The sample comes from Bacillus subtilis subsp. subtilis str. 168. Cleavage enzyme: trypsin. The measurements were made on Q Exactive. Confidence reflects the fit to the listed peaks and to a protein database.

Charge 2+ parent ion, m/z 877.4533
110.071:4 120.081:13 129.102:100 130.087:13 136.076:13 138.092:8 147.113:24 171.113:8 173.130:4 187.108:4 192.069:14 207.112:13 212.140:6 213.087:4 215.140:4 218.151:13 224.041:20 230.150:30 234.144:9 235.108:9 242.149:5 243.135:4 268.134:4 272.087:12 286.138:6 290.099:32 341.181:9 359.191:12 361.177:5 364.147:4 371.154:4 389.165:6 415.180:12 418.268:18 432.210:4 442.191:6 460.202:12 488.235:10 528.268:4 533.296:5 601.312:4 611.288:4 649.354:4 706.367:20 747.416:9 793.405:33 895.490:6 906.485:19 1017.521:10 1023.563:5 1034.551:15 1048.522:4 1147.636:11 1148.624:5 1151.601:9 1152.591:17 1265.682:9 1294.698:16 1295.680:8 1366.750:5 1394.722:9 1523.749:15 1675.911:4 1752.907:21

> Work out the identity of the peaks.
mz,ion
147.113,y1
234.144,y2
649.354,y7
706.367,y8
793.405,y9
906.485,y10
1034.551,y11
1147.636,y12
1294.698,y13
290.099,b3
389.165,b4
460.202,b5
1048.522,b10
129.102,y1-H2O
130.087,y1-NH3
1017.521,y11-NH3
272.087,b3-H2O
371.154,b4-H2O
442.191,b5-H2O
432.210,a5
286.138,int. DVA
359.191,int. STGL
120.081,immonium F

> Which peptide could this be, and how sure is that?
SSDVAFLQLSGGSTGLSK
How sure: 99%
Alternative assignments: none

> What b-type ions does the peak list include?
b3, b4, b5 and b10.